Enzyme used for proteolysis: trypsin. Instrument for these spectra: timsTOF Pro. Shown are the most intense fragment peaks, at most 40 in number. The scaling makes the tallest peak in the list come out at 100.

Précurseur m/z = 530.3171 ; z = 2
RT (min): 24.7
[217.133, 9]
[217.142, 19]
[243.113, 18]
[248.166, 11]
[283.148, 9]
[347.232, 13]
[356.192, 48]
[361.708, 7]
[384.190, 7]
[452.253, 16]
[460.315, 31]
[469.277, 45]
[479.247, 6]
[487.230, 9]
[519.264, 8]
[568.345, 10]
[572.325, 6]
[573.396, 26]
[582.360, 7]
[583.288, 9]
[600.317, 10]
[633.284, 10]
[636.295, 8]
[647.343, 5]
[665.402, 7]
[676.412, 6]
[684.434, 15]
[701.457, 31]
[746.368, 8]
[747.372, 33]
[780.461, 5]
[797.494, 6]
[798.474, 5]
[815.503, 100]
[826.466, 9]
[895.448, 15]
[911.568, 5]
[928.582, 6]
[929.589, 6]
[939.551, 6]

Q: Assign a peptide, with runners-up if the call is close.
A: MINQLLVTK - secure

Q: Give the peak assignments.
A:
ion	m/z
y3	347.232
y4	460.315
y5	573.396
y6	701.457
y7	815.503
y8	928.582
b4	487.230
b5	600.317
y6-NH3	684.434
y7-H2O	797.494
y7-NH3	798.474
y8-NH3	911.568
b5-NH3	583.288
a2	217.133
a5	572.325
internal-INQ	356.192
internal-INQL	469.277
y8 isotope	929.589

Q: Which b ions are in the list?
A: b4 and b5.

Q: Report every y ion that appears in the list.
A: y3, y4, y5, y6, y7 and y8.

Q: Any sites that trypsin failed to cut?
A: None present.

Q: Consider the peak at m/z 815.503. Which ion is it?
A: The signal at m/z 815.503 corresponds to y7, namely the last 7 residues (NQLLVTK), charge 1+.